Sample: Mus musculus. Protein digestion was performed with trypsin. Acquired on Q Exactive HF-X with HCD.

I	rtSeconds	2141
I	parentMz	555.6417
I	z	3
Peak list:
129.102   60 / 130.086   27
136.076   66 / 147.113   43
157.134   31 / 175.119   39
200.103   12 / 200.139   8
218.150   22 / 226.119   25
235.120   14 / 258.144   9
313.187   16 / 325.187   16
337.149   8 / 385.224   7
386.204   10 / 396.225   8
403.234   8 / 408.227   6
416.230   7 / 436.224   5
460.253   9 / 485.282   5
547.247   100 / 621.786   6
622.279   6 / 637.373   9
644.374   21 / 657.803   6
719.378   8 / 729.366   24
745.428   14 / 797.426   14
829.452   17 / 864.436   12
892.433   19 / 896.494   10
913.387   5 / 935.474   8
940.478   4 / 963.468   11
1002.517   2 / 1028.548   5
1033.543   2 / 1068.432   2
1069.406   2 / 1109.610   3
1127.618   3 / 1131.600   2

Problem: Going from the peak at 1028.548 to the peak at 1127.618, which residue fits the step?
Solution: Difference 99.070, in line with valine (V) (residue mass 99.068).

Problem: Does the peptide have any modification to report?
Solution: Negative.

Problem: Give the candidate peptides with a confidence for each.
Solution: AIQPQVAQGQAAVQQK (0.99)

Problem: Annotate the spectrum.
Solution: 129.102 y(1)-H2O; 147.113 y(1); 157.134 a(2); 130.086 y(1)-NH3; 644.374 y(6); 829.452 y(8); 313.187 b(3); 325.187 int. PQV; 386.204 y(3)-NH3; 258.144 y(2)-NH3; 637.373 b(6); 396.225 int. PQVA; 403.234 y(3); 1028.548 y(10); 940.478 y(9)-NH3; 1127.618 y(11)

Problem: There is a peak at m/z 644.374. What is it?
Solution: That peak, m/z 644.374, is y(6): the last 6 residues (AAVQQK), charge 1+.

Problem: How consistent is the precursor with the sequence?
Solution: Theory gives m/z 555.6408; the error is then +1.6 ppm.